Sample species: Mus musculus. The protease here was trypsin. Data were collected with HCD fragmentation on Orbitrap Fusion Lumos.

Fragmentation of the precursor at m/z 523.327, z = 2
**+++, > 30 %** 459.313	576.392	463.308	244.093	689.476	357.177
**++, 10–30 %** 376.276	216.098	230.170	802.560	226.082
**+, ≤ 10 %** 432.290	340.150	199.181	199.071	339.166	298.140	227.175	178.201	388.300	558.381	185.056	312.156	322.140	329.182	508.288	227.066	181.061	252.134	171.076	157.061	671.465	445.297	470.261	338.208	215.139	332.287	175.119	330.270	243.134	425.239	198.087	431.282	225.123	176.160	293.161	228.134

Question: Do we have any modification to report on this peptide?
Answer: Yes. To be listed: a TMT 6/10/11-plex tag on K7.

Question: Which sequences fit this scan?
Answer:
  NELLLSK(tmt) - 0.99

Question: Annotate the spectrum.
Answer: internal LL-CO 199.181; internal EL-CO 215.139; a2 216.098; internal EL-H2O 225.123; b2-H2O 226.082; b2-NH3 227.066; internal LL 227.175; whole tag 230.170; internal EL 243.134; b2 244.093; a3 329.182; b3-H2O 339.166; b3-NH3 340.150; b3 357.177; y1 376.276; y2-H2O 445.297; y2 463.308; b4 470.261; y3-H2O 558.381; y3 576.392; y4-H2O 671.465; y4 689.476; y5 802.560

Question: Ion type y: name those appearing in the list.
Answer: y1, y2, y3, y4 and y5.

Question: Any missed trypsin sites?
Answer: It has none.

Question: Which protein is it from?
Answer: Coiled-coil domain-containing protein 93 (Ccdc93, Q7TQK5), residues 617 to 623.